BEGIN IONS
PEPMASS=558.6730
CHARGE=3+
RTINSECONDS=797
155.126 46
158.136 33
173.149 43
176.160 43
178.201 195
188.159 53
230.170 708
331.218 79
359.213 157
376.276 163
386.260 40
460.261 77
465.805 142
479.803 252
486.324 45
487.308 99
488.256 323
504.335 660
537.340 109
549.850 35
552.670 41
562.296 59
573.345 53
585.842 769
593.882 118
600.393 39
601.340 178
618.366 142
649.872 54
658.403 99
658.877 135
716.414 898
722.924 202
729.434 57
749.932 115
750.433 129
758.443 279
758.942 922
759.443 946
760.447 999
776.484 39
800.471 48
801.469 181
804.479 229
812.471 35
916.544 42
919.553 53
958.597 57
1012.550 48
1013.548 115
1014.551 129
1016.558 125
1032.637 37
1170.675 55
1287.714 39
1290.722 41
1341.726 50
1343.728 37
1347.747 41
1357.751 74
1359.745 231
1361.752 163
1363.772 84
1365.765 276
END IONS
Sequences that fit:
1. [+229.1629]-EELK[+229.1629]PDQK[+229.1629] 0.99
Modified residues: a TMT 6/10/11-plex tag on the N-terminus, a TMT 6/10/11-plex tag on K4 and a TMT 6/10/11-plex tag on K8
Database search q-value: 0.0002
Protein: Signal recognition particle subunit SRP68 (Srp68, Q8BMA6)
Residues: 352-359
Neutral mass: 1672.997 Da
Assignments: 716.414: y4; 585.842: b6++; 230.170: whole tag; 504.335: y2; 488.256: b2; 479.803: b4++; 601.340: b3; 376.276: y1; 359.213: b1; 593.882: y6++; 537.340: y5++; 487.308: y2-NH3; 658.403: y7++; 331.218: a1; 460.261: a2; 958.597: b4; 1170.675: b6; 649.872: b7++; 573.345: a3; 486.324: y2-H2O; 552.670: precursor-H2O+++; 600.393: int. ELK[+229.1629]

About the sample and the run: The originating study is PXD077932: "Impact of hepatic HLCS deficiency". The material is from Mus musculus. Sample details: run type: fraction series; material: liver; genotype: Hlcs floxed; time: 24 h fasted; tmt mix: eGFP-injected control and iCre-injected Hlcs liver knockout; fraction: 1. Digestion of the proteins employed trypsin. Spectra were acquired by HCD fragmentation; the instrument was Orbitrap Fusion Lumos.